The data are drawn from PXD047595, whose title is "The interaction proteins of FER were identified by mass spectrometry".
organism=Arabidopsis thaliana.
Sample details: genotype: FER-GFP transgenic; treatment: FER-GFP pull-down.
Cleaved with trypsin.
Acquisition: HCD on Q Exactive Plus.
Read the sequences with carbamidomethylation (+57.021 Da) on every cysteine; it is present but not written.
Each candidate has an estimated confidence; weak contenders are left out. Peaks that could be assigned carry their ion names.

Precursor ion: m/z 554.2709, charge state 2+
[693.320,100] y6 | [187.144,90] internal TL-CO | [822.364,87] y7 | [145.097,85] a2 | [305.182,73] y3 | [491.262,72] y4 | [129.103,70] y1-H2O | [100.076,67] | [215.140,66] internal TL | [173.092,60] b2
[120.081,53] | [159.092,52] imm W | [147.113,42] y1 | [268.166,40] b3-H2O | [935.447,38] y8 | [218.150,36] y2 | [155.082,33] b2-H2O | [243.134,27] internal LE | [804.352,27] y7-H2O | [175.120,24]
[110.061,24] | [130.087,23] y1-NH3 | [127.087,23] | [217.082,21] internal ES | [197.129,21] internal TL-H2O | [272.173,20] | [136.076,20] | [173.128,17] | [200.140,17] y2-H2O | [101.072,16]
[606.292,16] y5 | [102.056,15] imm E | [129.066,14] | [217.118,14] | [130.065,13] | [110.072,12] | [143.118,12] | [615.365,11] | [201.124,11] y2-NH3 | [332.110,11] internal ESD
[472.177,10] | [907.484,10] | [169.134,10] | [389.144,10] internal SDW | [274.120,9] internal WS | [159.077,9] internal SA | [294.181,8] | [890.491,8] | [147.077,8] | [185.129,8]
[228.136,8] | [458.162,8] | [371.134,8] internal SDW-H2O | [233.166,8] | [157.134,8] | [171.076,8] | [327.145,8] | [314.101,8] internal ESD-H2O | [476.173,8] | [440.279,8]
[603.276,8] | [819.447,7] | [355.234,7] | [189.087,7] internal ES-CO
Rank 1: ATLESDWSAK
Conf.: 99%
Modified residues: none
Calculated mass: 1106.5244 Da
Precursor error: +2.6 ppm
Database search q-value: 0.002
Observed mass: 1106.527 Da
Peptide ends: one end was not made by the enzyme